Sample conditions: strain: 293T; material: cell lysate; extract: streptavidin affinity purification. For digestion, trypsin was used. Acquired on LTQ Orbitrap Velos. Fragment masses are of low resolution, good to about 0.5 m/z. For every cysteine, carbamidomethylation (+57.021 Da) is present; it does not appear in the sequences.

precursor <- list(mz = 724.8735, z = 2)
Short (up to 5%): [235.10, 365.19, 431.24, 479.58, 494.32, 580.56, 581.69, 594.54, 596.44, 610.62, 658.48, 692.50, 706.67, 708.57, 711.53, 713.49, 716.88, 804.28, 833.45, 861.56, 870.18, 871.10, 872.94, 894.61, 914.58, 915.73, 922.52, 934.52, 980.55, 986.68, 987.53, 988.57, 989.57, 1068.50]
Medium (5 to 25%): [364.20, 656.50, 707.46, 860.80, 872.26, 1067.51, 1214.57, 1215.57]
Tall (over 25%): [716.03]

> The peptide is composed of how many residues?
Residue count: 12.

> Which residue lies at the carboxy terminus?
R, that is, arginine.

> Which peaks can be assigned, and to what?
* 716.03 = precursor-H2O++
* 656.50 = y11++
* 1214.57 = y10
* 1067.51 = y9
* 1215.57 = y10 iso1
* 364.20 = b3-H2O
* 1068.50 = y9 iso1
* 833.45 = y7
* 713.49 = b6
* 365.19 = b3-H2O iso1

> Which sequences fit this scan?
HPFSFPLENQAR(+6.02)
Match probability: 0.99
Next best: -

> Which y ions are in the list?
y7, y9, y10 and y11.

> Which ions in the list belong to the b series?
b6.